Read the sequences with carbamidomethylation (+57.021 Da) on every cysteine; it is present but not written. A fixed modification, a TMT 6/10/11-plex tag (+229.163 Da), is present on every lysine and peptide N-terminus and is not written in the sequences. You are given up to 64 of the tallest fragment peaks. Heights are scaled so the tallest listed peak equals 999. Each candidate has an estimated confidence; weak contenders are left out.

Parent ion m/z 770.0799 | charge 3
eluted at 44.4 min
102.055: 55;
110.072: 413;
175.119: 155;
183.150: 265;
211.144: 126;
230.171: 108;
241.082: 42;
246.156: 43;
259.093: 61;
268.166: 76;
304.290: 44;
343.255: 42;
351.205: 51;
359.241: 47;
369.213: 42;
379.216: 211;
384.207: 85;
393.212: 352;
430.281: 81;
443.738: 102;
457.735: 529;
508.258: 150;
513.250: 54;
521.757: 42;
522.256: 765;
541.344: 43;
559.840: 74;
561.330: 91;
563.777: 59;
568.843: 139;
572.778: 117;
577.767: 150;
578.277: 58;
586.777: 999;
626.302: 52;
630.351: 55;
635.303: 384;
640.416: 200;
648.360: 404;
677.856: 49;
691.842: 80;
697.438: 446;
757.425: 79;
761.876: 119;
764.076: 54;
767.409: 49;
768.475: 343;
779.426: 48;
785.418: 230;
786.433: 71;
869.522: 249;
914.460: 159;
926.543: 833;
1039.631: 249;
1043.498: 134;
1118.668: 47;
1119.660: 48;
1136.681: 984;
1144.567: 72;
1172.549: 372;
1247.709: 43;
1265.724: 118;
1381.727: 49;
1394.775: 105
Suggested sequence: ISMSHEEEPLGTAGPLALAR, 0.99
Modified residues: only the fixed ones; Chemical formula: C97[13C]4H167N26[15N]O32S; Error: +3.6 ppm; Share of listed intensity explained: 89%; Cleavages seen: 16 of 19; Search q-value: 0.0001; From protein: Mannose-1-phosphate guanylyltransferase catalytic subunit beta (Gmppb, A6I329); Measured neutral mass: 2307.218 Da; Stretches of unproven order: S2-M3, P15-A17
Assignments:
* 102.055 = E immonium
* 110.072 = H immonium
* 175.119 = y1
* 183.150 = internal PL-CO
* 211.144 = internal PL
* 230.171 = tag ion
* 241.082 = internal EE-H2O
* 246.156 = y2
* 259.093 = internal EE
* 268.166 = internal PLG
* 343.255 = b1
* 359.241 = y3
* 369.213 = internal PLGT
* 384.207 = b5-H2O²⁺
* 393.212 = b5²⁺
* 457.735 = b6²⁺
* 513.250 = b7-H2O²⁺
* 522.256 = b7²⁺
* 559.840 = y12-H2O²⁺
* 561.330 = b3
* 568.843 = y12²⁺
* 577.767 = b8-H2O²⁺
* 586.777 = b8²⁺
* 626.302 = b9-H2O²⁺
* 630.351 = b4-H2O
* 635.303 = b9²⁺
* 640.416 = y6
* 648.360 = b4
* 691.842 = b10²⁺
* 697.438 = y7
* 757.425 = a5
* 761.876 = b12-H2O²⁺
* 764.076 = p-H2O³⁺
* 767.409 = b5-H2O
* 768.475 = y8
* 785.418 = b5
* 869.522 = y9
* 914.460 = b6
* 926.543 = y10
* 1039.631 = y11
* 1043.498 = b7
* 1118.668 = y12-H2O
* 1119.660 = y12-NH3
* 1136.681 = y12
* 1172.549 = b8
* 1247.709 = y13-H2O
* 1265.724 = y13
* 1394.775 = y14

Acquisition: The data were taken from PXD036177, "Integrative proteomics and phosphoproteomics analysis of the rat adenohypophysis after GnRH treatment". The sample under study is from Rattus norvegicus. Experimental condition: material: adenohypophysis; multiplexed conditions: negative control and GnRH (gonadorelin) treated. Protein cleavage by trypsin. How were the spectra acquired? On Q Exactive HF, using HCD.